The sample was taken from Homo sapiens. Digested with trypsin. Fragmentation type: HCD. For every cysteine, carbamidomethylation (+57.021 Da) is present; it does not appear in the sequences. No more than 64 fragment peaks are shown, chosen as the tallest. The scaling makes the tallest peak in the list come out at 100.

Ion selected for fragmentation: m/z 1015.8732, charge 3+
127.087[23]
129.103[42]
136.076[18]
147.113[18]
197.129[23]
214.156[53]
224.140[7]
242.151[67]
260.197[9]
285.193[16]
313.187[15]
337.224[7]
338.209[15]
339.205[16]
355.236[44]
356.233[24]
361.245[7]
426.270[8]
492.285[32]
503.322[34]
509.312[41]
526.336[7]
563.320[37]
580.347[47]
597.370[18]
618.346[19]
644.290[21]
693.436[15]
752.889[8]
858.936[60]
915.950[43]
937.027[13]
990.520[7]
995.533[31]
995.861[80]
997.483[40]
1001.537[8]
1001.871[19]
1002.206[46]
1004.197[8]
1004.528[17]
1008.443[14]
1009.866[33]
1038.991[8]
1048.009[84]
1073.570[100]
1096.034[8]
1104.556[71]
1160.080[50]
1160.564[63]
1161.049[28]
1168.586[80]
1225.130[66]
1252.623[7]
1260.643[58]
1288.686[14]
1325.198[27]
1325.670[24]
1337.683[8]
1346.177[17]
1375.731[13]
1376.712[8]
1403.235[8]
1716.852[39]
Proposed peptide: QLIK[Carbamyl]AIQLTYNPDESSKPNMIDAATLK
Probability: 99%
Modifications: carbamylation on K4
Monoisotopic mass: 3044.5852 Da
Bonds covered: 19 of 26
Source protein: Fibrinogen gamma chain (FGG, P02679)
Protein positions: 85-111
Order taken from the database: Q1-L2, P12-D13, S16-K17, P18-I21
Explained peaks: y_1-H2O at 129.103, immonium Y at 136.076, y_1 at 147.113, a_2 at 214.156, b_2-H2O at 224.140, b_2 at 242.151, y_2 at 260.197, internal IK[Carbamyl] at 285.193, internal AIQ at 313.187, b_3-H2O at 337.224, b_3-NH3 at 338.209, b_3 at 355.236, internal IK[Carbamyl]A at 356.233, y_3 at 361.245, internal AIQL at 426.270, y_5 at 503.322, b_4-NH3 at 509.312, b_4 at 526.336, b_5-NH3 at 580.347, b_5 at 597.370, y_6 at 618.346, internal PDESSK at 644.290, b_6-NH3 at 693.436, y_14++ at 752.889, y_16++ at 858.936, y_17++ at 915.950, y_18++ at 997.483, p-H2O+++ at 1009.866, y_19-H2O++ at 1038.991, y_19++ at 1048.009, y_10 at 1073.570, y_20-NH3++ at 1096.034, y_20++ at 1104.556, y_21-NH3++ at 1160.080, y_21++ at 1168.586, y_22++ at 1225.130, y_23++ at 1260.643, y_12 at 1288.686, y_24-NH3++ at 1337.683, y_24++ at 1346.177, y_13 at 1375.731, y_16 at 1716.852